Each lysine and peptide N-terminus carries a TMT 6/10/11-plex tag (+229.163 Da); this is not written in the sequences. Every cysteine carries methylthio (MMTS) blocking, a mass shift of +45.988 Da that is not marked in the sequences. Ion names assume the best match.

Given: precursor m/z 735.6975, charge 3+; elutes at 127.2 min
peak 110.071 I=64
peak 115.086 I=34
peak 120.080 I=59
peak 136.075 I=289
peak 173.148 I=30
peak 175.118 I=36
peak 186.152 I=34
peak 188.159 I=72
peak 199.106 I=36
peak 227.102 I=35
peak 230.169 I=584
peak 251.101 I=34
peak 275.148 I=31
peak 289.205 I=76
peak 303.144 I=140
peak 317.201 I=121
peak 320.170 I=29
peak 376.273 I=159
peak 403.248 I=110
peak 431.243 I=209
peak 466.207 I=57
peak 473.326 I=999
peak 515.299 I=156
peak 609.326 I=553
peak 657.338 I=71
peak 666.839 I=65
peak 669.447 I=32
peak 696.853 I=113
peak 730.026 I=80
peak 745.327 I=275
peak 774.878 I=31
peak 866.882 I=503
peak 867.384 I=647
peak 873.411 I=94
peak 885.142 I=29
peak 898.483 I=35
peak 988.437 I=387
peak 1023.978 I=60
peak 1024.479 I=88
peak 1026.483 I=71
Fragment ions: 376.27 [y1 +K] | 473.33 [y2 +P] | 898.48 [y5 +YFD] | 609.33 [y7 2+ +YR] | 666.84 [y8 2+ +D] | 774.88 [y10 2+ +TD] | 317.20 [b1 +S] | 431.24 [b2 +N] | 657.34 [b4 +PE] | 873.41 [b6 +TD] | 988.44 [b7 +D] | 866.88 [b12 2+] | 289.21 [a1] | 403.25 [a2] | 730.03 [p-NH3 3+] | 199.11 [int. PE-CO] | 227.10 [int. PE] | 320.17 [int. YR] | 120.08 [immonium F] | 136.08 [immonium Y] | 230.17 [intact tag] | 867.38 [b12 2+ M+1]
Shortlist: {"SNPETDDYRYFDPK": "very high, 99%"}
PTMs: only the fixed ones
Formula: C93[13C]8H147N21[15N]2O32
Error: -3.8 ppm
Measured neutral mass: 2204.071 Da

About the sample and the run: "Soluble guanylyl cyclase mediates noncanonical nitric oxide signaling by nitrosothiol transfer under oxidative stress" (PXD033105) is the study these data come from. Species listed for the study: Mus musculus and Rattus norvegicus. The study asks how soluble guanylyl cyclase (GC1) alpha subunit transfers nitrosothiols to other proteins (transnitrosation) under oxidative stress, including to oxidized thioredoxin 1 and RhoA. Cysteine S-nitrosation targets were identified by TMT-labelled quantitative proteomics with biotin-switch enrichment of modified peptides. Cleaved with trypsin. The data come from Q Exactive HF.